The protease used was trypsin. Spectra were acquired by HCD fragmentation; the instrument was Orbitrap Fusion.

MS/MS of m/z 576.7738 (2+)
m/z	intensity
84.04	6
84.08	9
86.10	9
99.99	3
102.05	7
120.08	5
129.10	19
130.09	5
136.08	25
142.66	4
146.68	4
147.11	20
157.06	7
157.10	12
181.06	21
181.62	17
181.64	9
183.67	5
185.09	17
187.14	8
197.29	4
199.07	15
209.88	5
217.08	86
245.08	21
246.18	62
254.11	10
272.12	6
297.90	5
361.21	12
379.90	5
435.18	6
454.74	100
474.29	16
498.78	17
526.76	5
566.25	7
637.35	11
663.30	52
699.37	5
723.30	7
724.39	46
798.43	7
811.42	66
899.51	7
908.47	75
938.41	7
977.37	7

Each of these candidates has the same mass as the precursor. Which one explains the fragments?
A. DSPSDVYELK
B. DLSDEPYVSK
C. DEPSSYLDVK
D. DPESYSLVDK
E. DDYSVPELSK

C, that is, DEPSSYLDVK. How many b and y ions match? 1 for A, 1 for B, 10 for C, 5 for D and 1 for E.

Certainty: very high
Peak annotations:
m/z 454.74: y8^2+
m/z 217.08: a2
m/z 908.47: y8
m/z 811.42: y7
m/z 246.18: y2
m/z 663.30: internal PSSYLD
m/z 724.39: y6
m/z 136.08: Y immonium
m/z 245.08: b2
m/z 147.11: y1
m/z 129.10: y1-H2O
m/z 185.09: internal PS
m/z 474.29: y4
m/z 361.21: y3
m/z 157.10: internal PS-CO
m/z 637.35: y5
m/z 254.11: internal PSS-H2O
m/z 86.10: L/I immonium
m/z 84.08: K-NH3 immonium
m/z 102.05: E immonium
m/z 272.12: internal PSS
m/z 84.04: E-H2O immonium
m/z 130.09: y1-NH3